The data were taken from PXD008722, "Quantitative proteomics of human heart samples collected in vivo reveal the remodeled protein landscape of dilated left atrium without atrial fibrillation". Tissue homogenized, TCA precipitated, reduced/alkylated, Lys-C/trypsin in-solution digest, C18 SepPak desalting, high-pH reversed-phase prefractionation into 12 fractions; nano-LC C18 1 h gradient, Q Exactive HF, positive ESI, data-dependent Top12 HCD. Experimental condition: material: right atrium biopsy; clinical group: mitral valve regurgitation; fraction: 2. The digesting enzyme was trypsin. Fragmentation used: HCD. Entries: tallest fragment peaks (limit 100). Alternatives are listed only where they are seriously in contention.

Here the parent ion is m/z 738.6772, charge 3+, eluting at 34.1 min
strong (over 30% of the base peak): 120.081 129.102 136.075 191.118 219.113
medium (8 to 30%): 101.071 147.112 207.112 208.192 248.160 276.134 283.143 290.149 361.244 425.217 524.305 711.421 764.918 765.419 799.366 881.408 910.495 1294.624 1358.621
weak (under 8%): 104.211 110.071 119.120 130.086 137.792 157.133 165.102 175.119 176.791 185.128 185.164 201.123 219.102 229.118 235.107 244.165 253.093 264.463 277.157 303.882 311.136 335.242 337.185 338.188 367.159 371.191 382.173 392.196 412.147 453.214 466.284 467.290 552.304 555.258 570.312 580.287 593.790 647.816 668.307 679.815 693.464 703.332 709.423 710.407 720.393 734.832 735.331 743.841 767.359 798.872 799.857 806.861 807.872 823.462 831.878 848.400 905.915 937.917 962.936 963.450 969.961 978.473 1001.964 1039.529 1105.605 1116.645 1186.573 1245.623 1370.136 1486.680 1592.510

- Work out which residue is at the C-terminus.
  Residue: lysine (K).

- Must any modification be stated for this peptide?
  Yes. Present: oxidation on M10.

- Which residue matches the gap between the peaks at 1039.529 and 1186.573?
  The residue matching the gap of 147.044 is methionine (M) with oxidation, residue mass 147.035.

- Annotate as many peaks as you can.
  101.07 [imm Q]; 120.08 [imm F]; 129.10 [y1-H2O]; 130.09 [y1-NH3]; 136.08 [imm Y]; 147.11 [y1]; 191.12 [a2]; 207.11 [int. AY-CO]; 219.11 [b2]; 235.11 [int. AY]; 248.16 [y2]; 276.13 [int. FQ]; 283.14 [int. YF-CO]; 290.15 [b3]; 311.14 [int. YF]; 361.24 [y3]; 382.17 [int. AYF]; 425.22 [a4]; 453.21 [b4]; 524.31 [y4]; 593.79 [y10++]; 647.82 [y12-CH4SO++]; 679.82 [y12++]; 709.42 [y6]; 734.83 [y13-H2O++]; 735.33 [y13-NH3++]; 743.84 [y13++]; 798.87 [y14-H2O++]; 799.37 [y14-NH3++]; 807.87 [y14++]; 823.46 [y7]; 881.41 [y15++]; 910.50 [y8]; 962.94 [y16++]; 1039.53 [y9]; 1186.57 [y10]; 1294.62 [y12-CH4SO]; 1358.62 [y12]; 1486.68 [y13]

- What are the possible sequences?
  FAAYFQQGDM[Oxidation]ESNGKYITK (very strong)

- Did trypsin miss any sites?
  Cleavage was missed after K15, for a total of 1.